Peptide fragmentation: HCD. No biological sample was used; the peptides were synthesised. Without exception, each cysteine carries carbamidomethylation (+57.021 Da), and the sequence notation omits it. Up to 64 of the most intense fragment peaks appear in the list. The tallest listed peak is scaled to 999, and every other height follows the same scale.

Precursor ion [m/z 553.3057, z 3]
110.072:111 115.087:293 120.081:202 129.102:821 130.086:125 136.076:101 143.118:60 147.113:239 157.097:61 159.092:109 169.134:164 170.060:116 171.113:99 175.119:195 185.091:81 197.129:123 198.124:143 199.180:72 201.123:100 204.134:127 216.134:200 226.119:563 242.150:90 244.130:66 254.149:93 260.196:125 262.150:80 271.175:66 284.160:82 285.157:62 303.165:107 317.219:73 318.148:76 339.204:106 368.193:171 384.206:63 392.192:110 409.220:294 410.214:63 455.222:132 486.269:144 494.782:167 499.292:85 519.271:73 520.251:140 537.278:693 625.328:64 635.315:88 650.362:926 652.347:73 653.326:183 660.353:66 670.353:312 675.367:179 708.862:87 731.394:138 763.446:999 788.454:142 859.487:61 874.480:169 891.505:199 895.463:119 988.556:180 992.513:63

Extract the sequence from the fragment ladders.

The precursor at m/z 553.3057 with charge 3+ has a neutral mass of 1656.895 Da.

y series from the C-terminal end, starting value H2O + H+ (19.018):
y1 175.119: +156.101 = R
y2 262.150: +87.031 = S
y3 409.220: +147.070 = F
y4 537.278: +128.058 = Q
y5 650.362: +113.084 = L/I
y6 763.446: +113.084 = L/I
y7 891.505: +128.059 = Q
y8 988.556: +97.051 = P
MH+ minus the last y ion: 669.35 = an unresolved gap

For the b series, read from the N-terminus and start from a proton (1.007):
b2 216.134: +215.127 = a mass that would fit K + S
b3 303.165: +87.031 = S
b5 499.292: +196.127 = a mass that would fit P + V
b7 670.353: +171.061 = a mass that would fit G + N
b9 895.463: +225.110 = a mass that would fit P + Q

Sequence with mass gaps: (215.127 Da)S(196.127 Da)(171.061 Da)PQLLQFSR. Read L as L or I.

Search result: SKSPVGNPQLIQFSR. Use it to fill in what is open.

The gap of 215.127 is SK, calculated 215.127.
The gap of 196.127 is PV, calculated 196.121.
The gap of 171.061 is GN, calculated 171.064.
The whole peptide comes to 1656.895 Da, against 1656.895 measured.

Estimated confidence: almost certain
Peak annotations:
- imm F, 120.081
- internal VG-CO, 129.102
- internal VG, 157.097
- internal PV-CO, 169.134
- y1, 175.119
- internal SP, 185.091
- internal PV, 197.129
- b2-H2O, 198.124
- b2, 216.134
- internal PQ, 226.119
- internal QL, 242.150
- internal PVG, 254.149
- y2, 262.150
- internal SPV, 284.160
- b3-H2O, 285.157
- b3, 303.165
- internal PQL, 339.204
- internal PVGN, 368.193
- b8++, 384.206
- y3-NH3, 392.192
- y3, 409.220
- y8-NH3++, 486.269
- y8++, 494.782
- b5, 499.292
- y4-H2O, 519.271
- y4-NH3, 520.251
- y4, 537.278
- y5, 650.362
- b7-H2O, 652.347
- b7-NH3, 653.326
- b7, 670.353
- y6, 763.446
- y7-NH3, 874.480
- y7, 891.505
- b9, 895.463
- y8, 988.556